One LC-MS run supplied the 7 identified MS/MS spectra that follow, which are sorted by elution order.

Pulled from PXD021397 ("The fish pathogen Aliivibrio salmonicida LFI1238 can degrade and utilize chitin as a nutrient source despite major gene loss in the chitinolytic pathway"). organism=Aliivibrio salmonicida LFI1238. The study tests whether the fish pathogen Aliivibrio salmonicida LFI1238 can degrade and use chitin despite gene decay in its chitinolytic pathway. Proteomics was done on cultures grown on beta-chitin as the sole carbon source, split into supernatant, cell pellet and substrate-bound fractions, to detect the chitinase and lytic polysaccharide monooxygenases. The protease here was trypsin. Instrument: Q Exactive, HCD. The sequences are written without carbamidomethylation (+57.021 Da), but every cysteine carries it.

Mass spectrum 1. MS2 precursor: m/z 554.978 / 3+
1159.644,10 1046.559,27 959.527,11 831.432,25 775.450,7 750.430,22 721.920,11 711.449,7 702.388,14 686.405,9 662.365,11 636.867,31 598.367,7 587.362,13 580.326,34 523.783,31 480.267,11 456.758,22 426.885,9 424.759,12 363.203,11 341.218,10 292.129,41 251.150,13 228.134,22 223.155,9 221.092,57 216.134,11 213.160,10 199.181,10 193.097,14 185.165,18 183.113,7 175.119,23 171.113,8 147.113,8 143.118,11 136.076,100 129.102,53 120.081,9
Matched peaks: 175.119 = y1 +R, 587.362 = y5, 702.388 = y6 +D, 831.432 = y7 +E, 959.527 = y8 +K, 480.267 = y8²⁺, 1046.559 = y9 +S, 523.783 = y9²⁺, 1159.644 = y10 +L, 580.326 = y10²⁺, 636.867 = y11²⁺ +I, 686.405 = y12²⁺ +V, 721.920 = y13²⁺ +A, 750.430 = y14²⁺ +G, 221.092 = b2 +YG, 292.129 = b3 +A, 193.097 = a2, 143.118 = internal-AV-CO, 171.113 = internal-AV, 185.165 = internal-VI-CO, 213.160 = internal-VI, 216.134 = internal-SK, 228.134 = internal-GAV, 341.218 = internal-GAVI, 136.076 = imm. Y
Sequence: YGAVILSKEDANKVR [confident]
PTMs: none; Chemical formula: C73H123N21O23; Backbone bonds with an ion: 11 of 14

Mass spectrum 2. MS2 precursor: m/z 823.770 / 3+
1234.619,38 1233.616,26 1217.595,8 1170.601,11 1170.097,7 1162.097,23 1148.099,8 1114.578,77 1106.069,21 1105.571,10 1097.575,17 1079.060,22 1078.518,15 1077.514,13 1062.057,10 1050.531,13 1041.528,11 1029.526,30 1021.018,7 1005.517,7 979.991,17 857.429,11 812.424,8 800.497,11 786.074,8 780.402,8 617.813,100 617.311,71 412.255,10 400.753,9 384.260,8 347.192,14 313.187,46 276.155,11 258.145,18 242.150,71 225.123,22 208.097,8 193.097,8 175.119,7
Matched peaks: 276.155 = y2 +EK, 347.192 = y3 +A, 800.497 = y7, 400.753 = y7²⁺, 979.991 = y17²⁺, 1029.526 = y18²⁺ +V, 1079.060 = y19²⁺ +V, 1114.578 = y20²⁺ +A, 786.074 = y21³⁺ +Q, 242.150 = b2 +LQ, 313.187 = b3 +A, 412.255 = b4 +V, 1005.517 = b18²⁺, 1062.057 = b19²⁺ +L, 1097.575 = b20²⁺ +A, 1162.097 = b21²⁺ +E, 258.145 = y2-H2O, 1021.018 = y18-NH3²⁺, 1105.571 = y20-H2O²⁺, 1106.069 = y20-NH3²⁺, 1170.097 = y21-NH3²⁺, 225.123 = b2-NH3, 384.260 = a4, 1170.601 = y21-NH3²⁺ 13C
Sequence: LQAVVAERQETEAEDRALLAEK [fairly confident]
PTMs: none; Chemical formula: C104H177N31O38; Backbone bonds with an ion: 10 of 21

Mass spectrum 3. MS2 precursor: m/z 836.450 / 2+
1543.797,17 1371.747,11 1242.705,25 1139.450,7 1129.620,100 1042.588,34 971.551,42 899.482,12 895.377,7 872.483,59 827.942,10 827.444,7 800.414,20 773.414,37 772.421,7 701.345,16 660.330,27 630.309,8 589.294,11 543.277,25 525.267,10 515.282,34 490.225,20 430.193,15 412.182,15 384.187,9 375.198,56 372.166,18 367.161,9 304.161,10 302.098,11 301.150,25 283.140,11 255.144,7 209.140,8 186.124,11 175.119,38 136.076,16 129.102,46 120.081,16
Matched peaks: 175.119 = y1 +R, 304.161 = y2 +E, 375.198 = y3 +A, 490.225 = y4 +D, 589.294 = y5 +V, 660.330 = y6 +A, 773.414 = y7 +L, 872.483 = y8 +V, 971.551 = y9 +V, 1042.588 = y10 +A, 1129.620 = y11 +S, 1242.705 = y12 +I, 1371.747 = y13 +E, 1543.797 = y15 +GD, 186.124 = b2 +KG, 301.150 = b3 +D, 430.193 = b4 +E, 543.277 = b5 +I, 630.309 = b6 +S, 701.345 = b7 +A, 800.414 = b8 +V, 899.482 = b9 +V, 283.140 = b3-H2O, 412.182 = b4-H2O, 525.267 = b5-H2O, 515.282 = a5, 772.421 = a8, 827.444 = precursor-H2O²⁺, 827.942 = precursor-NH3²⁺, 302.098 = internal-GDE
Sequence: KGDEISAVVLAVDAER [confident]
PTMs: none; Chemical formula: C71H122N20O26; Backbone bonds with an ion: 15 of 15

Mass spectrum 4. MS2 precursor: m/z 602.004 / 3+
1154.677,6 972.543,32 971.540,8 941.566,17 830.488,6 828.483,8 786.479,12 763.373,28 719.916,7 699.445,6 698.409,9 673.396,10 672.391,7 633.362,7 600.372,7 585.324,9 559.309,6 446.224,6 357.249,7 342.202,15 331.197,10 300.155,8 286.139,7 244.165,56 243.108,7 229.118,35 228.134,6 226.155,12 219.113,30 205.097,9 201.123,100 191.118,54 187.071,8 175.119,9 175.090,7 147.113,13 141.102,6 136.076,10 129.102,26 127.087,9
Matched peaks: 147.113 = y1 +K, 244.165 = y2 +P, 357.249 = y3 +I, 600.372 = y5 +KD, 699.445 = y6 +V, 828.483 = y7 +E, 941.566 = y8 +L, 1154.677 = y10 +NV, 719.916 = y13²⁺ +GVQ, 219.113 = b2 +FA, 129.102 = y1-H2O, 226.155 = y2-H2O, 633.362 = y11-NH3²⁺, 191.118 = a2, 342.202 = internal-VLE
Sequence: FAFGVQNVLEVKDIPK [confident]
PTMs: none; Chemical formula: C85H134N20O23; Backbone bonds with an ion: 10 of 15

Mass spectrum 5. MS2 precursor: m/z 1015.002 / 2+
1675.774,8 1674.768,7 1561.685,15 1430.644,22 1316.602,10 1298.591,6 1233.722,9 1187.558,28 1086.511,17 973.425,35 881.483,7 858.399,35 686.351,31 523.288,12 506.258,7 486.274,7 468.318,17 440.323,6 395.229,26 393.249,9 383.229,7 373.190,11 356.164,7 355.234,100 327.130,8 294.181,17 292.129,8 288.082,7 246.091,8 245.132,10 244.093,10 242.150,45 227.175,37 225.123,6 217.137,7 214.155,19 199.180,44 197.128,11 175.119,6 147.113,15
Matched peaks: 147.113 = y1 +K, 294.181 = y2 +F, 395.229 = y3 +T, 523.288 = y4 +Q, 686.351 = y5 +Y, 858.399 = y7 +GD, 973.425 = y8 +D, 1086.511 = y9 +I, 1187.558 = y10 +T, 1316.602 = y11 +E, 1430.644 = y12 +N, 1561.685 = y13 +M, 1674.768 = y14 +L, 227.175 = b2 +LL, 355.234 = b3 +Q, 468.318 = b4 +L, 506.258 = y4-NH3, 1298.591 = y11-H2O, 199.180 = a2, 440.323 = a4, 214.155 = internal-LQ-CO, 217.137 = internal-LM-CO, 242.150 = internal-LQ, 244.093 = internal-NE, 245.132 = internal-LM, 246.091 = internal-MN, 288.082 = internal-DGD, 292.129 = internal-YQ, 373.190 = internal-QLM, 486.274 = internal-LQLM, 1675.774 = y14 13C
Sequence: LLQLMNETIDGDYQTFK [confident]
PTMs: none; Chemical formula: C90H141N21O30S; Backbone bonds with an ion: 14 of 16

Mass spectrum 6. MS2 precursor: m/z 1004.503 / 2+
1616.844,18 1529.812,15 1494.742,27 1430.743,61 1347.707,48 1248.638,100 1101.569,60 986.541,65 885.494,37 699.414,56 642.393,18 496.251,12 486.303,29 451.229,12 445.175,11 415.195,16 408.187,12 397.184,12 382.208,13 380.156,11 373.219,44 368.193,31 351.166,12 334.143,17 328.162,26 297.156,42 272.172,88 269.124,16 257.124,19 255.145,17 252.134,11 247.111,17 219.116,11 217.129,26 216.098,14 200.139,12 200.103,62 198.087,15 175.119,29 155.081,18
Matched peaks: 175.119 = y1 +R, 272.172 = y2 +P, 373.219 = y3 +T, 486.303 = y4 +L, 642.393 = y6 +GV, 699.414 = y7 +G, 885.494 = y8 +W, 986.541 = y9 +T, 1101.569 = y10 +D, 1248.638 = y11 +F, 1347.707 = y12 +V, 1494.742 = y13 +M[+15.9949], 200.103 = b3 +AGA, 328.162 = b4 +Q, 415.195 = b5 +S, 255.145 = y2-NH3, 1430.743 = y13-CH4SO, 1529.812 = y14-CH4SO, 1616.844 = y15-CH4SO, 397.184 = b5-H2O, 496.251 = b6-H2O, 198.087 = internal-QS-H2O, 216.098 = internal-QS, 219.116 = internal-VM[+15.9949]-CO, 247.111 = internal-VM[+15.9949], 257.124 = internal-GAQ, 334.143 = internal-SVM[+15.9949]
Sequence: AGAQSVM[+15.9949]VFDTWGGVLTPR [confident]
PTMs: oxidation on M7; Chemical formula: C89H138N24O27S; Backbone bonds with an ion: 15 of 18

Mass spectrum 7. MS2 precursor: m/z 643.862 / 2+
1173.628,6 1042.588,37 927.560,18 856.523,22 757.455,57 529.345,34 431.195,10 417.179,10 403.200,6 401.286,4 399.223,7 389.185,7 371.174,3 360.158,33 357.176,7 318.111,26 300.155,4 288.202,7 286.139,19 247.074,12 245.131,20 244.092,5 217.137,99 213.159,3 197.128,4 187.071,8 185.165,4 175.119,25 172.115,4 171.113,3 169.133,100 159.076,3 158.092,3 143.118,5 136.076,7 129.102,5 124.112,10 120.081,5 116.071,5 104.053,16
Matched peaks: 175.119 = y1 +R, 288.202 = y2 +L, 401.286 = y3 +L, 529.345 = y4 +Q, 757.455 = y6 +ID, 856.523 = y7 +V, 927.560 = y8 +A, 1042.588 = y9 +D, 1173.628 = y10 +M, 245.131 = b2 +IM, 360.158 = b3 +D, 431.195 = b4 +A, 158.092 = y1-NH3, 217.137 = a2, 403.200 = a4, 143.118 = internal-AV-CO, 159.076 = internal-DA-CO, 171.113 = internal-AV, 185.165 = internal-VI-CO, 187.071 = internal-DA, 213.159 = internal-VI, 244.092 = internal-DQ, 247.074 = internal-MD, 286.139 = internal-DAV, 318.111 = internal-MDA, 357.176 = internal-IDQ, 399.223 = internal-DAVI, 417.179 = internal-MDAV, 104.053 = imm. M
Sequence: IMDAVIDQLLR [confident]
PTMs: none; Chemical formula: C56H99N15O17S; Backbone bonds with an ion: 9 of 10